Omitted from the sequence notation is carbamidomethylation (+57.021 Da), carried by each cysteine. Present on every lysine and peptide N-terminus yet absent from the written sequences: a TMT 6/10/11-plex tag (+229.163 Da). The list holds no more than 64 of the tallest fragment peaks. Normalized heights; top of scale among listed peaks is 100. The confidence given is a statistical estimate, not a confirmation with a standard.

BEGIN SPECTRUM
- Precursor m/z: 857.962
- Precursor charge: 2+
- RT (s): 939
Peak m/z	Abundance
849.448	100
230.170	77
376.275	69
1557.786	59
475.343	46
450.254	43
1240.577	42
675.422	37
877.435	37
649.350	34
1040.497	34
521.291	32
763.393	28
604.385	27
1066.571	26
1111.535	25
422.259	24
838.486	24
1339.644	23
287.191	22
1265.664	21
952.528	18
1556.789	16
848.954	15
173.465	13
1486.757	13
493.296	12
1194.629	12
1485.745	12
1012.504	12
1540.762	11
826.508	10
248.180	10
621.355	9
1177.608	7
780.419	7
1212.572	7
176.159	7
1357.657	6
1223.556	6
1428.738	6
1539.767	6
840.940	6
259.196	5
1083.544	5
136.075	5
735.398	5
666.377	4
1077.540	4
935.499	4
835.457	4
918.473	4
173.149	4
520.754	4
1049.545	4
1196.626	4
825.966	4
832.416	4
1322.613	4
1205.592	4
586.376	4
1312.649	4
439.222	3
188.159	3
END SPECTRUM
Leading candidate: GYAQNNYAEVK
Assignment confidence: 99%
Explained intensity: 80%
From protein: Malic enzyme-like protein (CTHT_0062150, G0SE23)
Location: 266-276
Protein's organism: Chaetomium thermophilum
Measured neutral mass: 1713.909 Da
Residues whose order the peaks leave open: none
Peaks accounted for: p-NH3(2+) 849.448, whole tag 230.170, y1 376.275, y2 475.343, b2 450.254, b9 1240.577, y4 675.422, b6 877.435, b4 649.350, b7 1040.497, b3 521.291, b5 763.393, y3 604.385, y7 1066.571, b8 1111.535, a2 422.259, y5 838.486, b10 1339.644, b1 287.191, y9 1265.664, y6 952.528, p-H2O(2+) 848.954, a3 493.296, y8 1194.629, a7 1012.504, a4 621.355, y8-NH3 1177.608, b9-NH3 1223.556, y10 1428.738, a1 259.196, a8 1083.544, Y immonium 136.075, a5 735.398, y6-NH3 935.499, y7-NH3 1049.545, b10-NH3 1322.613, y3-H2O 586.376

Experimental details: Sample origin: Thermochaetoides thermophila. The sample: strain: CGMCC 3.17990; material: mycelium; medium: CCM medium; time: 3 days growth; temperature: 30, 50 and 55 °C mixed in one TMT set; fraction: 18. The proteins underwent trypsin digestion. Note that the data were acquired on Q Exactive Plus with HCD fragmentation.